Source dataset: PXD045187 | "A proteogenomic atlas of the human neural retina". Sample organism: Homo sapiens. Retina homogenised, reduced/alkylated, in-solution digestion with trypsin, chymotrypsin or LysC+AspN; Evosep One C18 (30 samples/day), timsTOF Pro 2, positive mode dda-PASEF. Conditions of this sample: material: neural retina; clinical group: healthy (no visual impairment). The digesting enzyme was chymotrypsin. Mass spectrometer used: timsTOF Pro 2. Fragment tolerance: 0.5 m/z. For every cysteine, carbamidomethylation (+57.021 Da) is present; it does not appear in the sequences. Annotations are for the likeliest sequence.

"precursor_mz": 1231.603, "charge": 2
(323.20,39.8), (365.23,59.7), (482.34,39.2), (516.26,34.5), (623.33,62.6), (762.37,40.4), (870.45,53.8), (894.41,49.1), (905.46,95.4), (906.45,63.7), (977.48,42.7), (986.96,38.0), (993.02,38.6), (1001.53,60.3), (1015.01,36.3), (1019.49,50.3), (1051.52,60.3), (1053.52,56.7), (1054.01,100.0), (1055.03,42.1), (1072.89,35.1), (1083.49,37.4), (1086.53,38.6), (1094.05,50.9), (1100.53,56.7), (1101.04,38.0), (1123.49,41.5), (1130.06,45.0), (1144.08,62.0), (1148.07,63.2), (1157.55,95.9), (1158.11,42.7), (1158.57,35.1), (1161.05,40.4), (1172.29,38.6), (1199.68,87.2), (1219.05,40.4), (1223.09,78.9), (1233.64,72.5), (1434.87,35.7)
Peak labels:
905.46 → y8
906.45 → y8+i
623.33 → y11^2
1053.52 → y18^2
1019.49 → y9
Proposed peptides:
* IQDPDGYWIEILNPNKMATLM	0.90
Mods: none; Calculated mass: 2461.2022 Da; Matched intensity: 16%; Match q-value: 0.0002; Protein match: Lactoylglutathione lyase (GLO1, Q04760); Residues: 164-184; Order not fixed by the main ion series: I1-D3, P4-E10, P14-M21